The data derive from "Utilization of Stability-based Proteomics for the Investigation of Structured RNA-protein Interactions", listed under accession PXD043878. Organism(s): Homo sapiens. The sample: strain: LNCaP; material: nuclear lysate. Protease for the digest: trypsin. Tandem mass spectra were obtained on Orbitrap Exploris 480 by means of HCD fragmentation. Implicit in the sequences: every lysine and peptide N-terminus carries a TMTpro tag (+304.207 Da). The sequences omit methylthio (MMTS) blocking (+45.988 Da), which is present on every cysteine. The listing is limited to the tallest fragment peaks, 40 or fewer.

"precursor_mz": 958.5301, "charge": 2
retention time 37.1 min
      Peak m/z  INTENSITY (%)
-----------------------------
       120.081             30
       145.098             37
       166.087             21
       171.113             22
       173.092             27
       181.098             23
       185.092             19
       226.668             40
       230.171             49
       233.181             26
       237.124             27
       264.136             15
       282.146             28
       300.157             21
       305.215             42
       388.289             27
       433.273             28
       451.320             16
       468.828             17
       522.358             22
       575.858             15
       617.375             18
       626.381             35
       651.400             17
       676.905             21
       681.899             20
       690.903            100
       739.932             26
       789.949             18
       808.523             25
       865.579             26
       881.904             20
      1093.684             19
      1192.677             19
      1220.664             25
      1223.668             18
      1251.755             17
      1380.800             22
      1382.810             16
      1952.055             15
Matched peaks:
immonium F 120.081
y1 166.087
y2 237.124
PTT-18 internal 282.146
PTT internal 300.157
whole tag 305.215
b1 433.273
b6-18^2 617.375
b6^2 626.381
b7-18^2 681.899
b7^2 690.903
b9^2 789.949
b2 865.579
b4 1093.684
b6 1251.755
b7 1380.800
Peptide call: QKVEGTEPTTAF (firm)
Modifications: only the fixed ones | Molecular formula: C73[13C]14H140N16[15N]4O27 | Error: -4.8 ppm | Explained intensity: 46% | Cleavages seen: 8 of 11 | Precursor neutral mass: 1915.046 Da | Order taken from the database: V3-E4, G5-T6, P8-T9